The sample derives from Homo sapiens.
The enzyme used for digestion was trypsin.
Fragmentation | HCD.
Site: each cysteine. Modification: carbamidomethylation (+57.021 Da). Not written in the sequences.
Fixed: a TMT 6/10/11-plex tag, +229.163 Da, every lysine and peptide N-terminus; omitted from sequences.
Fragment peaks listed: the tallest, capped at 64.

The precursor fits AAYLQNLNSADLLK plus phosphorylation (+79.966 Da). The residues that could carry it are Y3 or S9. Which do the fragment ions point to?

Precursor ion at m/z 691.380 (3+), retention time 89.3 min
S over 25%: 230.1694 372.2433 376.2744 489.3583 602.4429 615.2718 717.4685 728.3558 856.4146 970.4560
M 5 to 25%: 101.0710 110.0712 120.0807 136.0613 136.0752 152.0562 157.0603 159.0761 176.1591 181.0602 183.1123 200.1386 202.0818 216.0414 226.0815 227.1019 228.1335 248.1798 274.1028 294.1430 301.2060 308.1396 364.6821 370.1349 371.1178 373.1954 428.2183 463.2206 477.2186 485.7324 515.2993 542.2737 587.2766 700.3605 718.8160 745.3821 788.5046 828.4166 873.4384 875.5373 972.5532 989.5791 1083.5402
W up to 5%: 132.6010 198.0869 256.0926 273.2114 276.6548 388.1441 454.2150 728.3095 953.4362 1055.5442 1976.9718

Modification site Y3, peptide AAY(ph)LQNLNSADLLK. b(3) at 615.2718, b(4) at 728.3558 and b(5) at 856.4146 can be explained by Y3 but not by S9.

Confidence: confident
Labelled peaks: 101.0710 [immonium Q] | 136.0752 [immonium Y] | 159.0761 [SA internal] | 200.1386 [NL-CO internal] | 202.0818 [NS internal] | 216.0414 [immonium Y(ph)] | 228.1335 [NL internal] | 230.1694 [cleaved tag] | 256.0926 [SAD-H2O internal] | 273.2114 [a(1)] | 274.1028 [SAD internal] | 301.2060 [b(1)] | 372.2433 [b(2)] | 376.2744 [y(1)] | 388.1441 [NSAD internal] | 489.3583 [y(2)] | 587.2766 [a(3)] | 602.4429 [y(3)] | 615.2718 [b(3)] | 700.3605 [a(4)] | 717.4685 [y(4)] | 728.3558 [b(4)] | 788.5046 [y(5)] | 828.4166 [a(5)] | 856.4146 [b(5)] | 875.5373 [y(6)] | 953.4362 [b(6)-NH3] | 970.4560 [b(6)] | 972.5532 [y(7)-NH3] | 989.5791 [y(7)] | 1055.5442 [a(7)] | 1083.5402 [b(7)]